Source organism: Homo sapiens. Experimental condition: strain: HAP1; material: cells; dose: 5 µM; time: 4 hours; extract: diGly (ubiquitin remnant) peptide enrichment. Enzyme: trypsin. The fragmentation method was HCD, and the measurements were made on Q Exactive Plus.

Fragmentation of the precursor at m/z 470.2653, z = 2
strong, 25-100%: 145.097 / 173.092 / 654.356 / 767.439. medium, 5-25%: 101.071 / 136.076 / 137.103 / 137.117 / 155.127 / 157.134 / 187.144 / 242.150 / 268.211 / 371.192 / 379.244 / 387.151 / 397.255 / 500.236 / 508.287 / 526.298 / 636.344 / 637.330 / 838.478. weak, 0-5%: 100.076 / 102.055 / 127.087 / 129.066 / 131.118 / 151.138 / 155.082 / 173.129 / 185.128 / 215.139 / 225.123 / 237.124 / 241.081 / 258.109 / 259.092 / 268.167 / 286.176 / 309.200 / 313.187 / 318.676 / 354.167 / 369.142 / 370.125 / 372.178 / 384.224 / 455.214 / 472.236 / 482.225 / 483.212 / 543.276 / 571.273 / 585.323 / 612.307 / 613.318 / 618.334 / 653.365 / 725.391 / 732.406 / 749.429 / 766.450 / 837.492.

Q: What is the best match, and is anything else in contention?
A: TALQEEIK(+8)
Match confidence: 99%

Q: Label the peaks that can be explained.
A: imm Q (101.071), imm E (102.055), y1-H2O (137.117), a2 (145.097), b2-H2O (155.082), y1 (155.127), int(AL-CO) (157.134), b2 (173.092), int(AL) (185.128), int(EE-H2O) (241.081), int(LQ) (242.150), int(QE) (258.109), int(EE) (259.092), b3-H2O (268.167), y2 (268.211), b3 (286.176), int(ALQ) (313.187), y5-H2O²⁺ (318.676), int(EEI-H2O) (354.167), int(QEE-H2O) (369.142), int(LQE) (371.192), int(EEI) (372.178), y3-H2O (379.244), y6²⁺ (384.224), int(QEE) (387.151), y3 (397.255), int(LQEE) (500.236), y4-H2O (508.287), y4 (526.298), b5 (543.276), y5-H2O (636.344), y5-NH3 (637.330), y5 (654.356), y6-H2O (749.429), y6 (767.439), y7 (838.478)

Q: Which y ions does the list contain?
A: y1, y2, y3, y4, y5, y6 and y7.